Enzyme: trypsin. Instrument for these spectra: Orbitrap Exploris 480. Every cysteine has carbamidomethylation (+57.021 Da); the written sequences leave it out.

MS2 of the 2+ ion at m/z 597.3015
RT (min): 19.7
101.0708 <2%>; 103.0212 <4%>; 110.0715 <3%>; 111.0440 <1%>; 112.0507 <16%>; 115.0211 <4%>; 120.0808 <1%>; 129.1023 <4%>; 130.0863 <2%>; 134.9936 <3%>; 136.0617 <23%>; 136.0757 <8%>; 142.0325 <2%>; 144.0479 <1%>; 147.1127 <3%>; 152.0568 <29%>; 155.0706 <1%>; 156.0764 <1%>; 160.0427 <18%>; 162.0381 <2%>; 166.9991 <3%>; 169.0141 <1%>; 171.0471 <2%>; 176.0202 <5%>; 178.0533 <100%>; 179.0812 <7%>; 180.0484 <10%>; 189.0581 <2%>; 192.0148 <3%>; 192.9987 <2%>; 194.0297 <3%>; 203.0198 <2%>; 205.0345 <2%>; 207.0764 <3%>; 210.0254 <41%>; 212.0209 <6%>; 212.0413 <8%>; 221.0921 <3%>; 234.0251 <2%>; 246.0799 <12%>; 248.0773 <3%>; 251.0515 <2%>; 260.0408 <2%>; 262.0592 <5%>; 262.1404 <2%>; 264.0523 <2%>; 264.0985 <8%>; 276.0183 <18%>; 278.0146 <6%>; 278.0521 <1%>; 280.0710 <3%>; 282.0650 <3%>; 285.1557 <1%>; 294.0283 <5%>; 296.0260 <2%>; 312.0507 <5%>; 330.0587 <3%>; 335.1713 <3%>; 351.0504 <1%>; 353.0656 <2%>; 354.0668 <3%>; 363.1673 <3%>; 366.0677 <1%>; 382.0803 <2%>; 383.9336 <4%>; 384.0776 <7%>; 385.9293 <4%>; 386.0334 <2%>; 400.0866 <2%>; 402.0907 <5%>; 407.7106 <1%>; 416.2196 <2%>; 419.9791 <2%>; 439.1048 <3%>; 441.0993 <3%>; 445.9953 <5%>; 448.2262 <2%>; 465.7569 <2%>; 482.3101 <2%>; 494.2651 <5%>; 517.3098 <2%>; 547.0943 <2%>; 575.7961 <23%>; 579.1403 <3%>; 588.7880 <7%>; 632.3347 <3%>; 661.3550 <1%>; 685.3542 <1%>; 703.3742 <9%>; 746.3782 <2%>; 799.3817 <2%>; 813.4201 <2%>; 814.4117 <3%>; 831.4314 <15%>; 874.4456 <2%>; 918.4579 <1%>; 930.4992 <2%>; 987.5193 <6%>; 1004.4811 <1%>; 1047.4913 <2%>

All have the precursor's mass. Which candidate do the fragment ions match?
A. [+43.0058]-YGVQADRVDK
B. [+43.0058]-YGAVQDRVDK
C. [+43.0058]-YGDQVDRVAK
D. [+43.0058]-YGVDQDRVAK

Option A: [+43.0058]-YGVQADRVDK.

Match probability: 85%
Peak assignments:
* 147.1127 = y1
* 262.1404 = y2
* 517.3098 = y4
* 632.3347 = y5
* 703.3742 = y6
* 831.4314 = y7
* 416.2196 = y7++
* 930.4992 = y8
* 465.7569 = y8++
* 987.5193 = y9
* 494.2651 = y9++
* 207.0764 = b1
* 264.0985 = b2
* 363.1673 = b3
* 1047.4913 = b9
* 129.1023 = y1-H2O
* 130.0863 = y1-NH3
* 813.4201 = y7-H2O
* 814.4117 = y7-NH3
* 407.7106 = y7-NH3++
* 179.0812 = a1
* 335.1713 = a3
* 588.7880 = precursor-NH3++
* 101.0708 = immonium Q
* 136.0757 = immonium Y